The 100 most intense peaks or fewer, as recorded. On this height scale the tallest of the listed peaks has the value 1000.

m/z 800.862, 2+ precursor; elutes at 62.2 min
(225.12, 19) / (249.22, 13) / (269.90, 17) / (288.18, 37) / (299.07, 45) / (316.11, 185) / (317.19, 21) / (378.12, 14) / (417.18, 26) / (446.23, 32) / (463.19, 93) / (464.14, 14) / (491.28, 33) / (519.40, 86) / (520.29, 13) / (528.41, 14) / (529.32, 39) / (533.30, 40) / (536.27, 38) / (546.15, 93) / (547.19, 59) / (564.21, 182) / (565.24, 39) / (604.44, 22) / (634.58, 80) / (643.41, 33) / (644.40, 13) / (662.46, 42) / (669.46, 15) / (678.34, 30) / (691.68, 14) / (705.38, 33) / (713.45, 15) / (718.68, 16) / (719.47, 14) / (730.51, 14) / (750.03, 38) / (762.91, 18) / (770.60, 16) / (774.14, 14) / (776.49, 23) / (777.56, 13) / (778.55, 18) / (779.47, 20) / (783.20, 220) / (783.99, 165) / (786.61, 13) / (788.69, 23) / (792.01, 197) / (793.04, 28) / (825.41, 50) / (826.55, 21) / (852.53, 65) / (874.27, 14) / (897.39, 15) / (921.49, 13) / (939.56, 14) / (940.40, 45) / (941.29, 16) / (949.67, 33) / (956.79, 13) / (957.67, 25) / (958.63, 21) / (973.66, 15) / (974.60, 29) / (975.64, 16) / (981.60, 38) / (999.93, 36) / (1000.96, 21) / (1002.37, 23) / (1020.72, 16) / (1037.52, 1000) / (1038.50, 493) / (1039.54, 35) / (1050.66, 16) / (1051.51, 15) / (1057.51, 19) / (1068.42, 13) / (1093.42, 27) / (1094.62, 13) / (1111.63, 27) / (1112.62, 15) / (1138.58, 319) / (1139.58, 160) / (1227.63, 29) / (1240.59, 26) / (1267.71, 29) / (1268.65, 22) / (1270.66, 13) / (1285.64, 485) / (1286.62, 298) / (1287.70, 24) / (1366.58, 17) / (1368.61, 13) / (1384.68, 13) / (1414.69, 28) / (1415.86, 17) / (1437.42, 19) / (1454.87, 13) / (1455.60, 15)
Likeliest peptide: WEFTPDYESDIAK
Conf.: high, 99%
Modified residues: none
Theoretical neutral mass: 1599.7093 Da
Backbone bonds with an ion: 9 of 12
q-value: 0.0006
Source protein: Asparagine--tRNA ligase (asnS, A0A1M6A1A2)
Residues: 318-330
Taxon: Butyrivibrio fibrisolvens
Measured neutral mass: 1599.709 Da
Order not fixed by the main ion series: D10-K13
Assigned peaks: 288.18 a2, 299.07 b2-NH3, 316.11 b2, 446.23 y4, 463.19 b3, 464.14 b3 M+1, 519.40 y9++, 533.30 y5, 536.27 a4, 546.15 b4-H2O, 564.21 b4, 565.24 b4 M+1, 662.46 y6, 792.01 prec-H2O++, 825.41 y7, 826.55 y7 M+1, 940.40 y8, 941.29 y8 M+1, 1037.52 y9, 1038.50 y9 M+1, 1138.58 y10, 1139.58 y10 M+1, 1267.71 y11-H2O, 1285.64 y11, 1286.62 y11 M+1, 1414.69 y12, 1415.86 y12 M+1

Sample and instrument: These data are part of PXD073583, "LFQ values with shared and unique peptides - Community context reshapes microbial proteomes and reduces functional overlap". Experimental condition: medium: YCFA medium. Proteins were digested with trypsin. Fragmented by CID. Fragment tolerance: 0.5 m/z.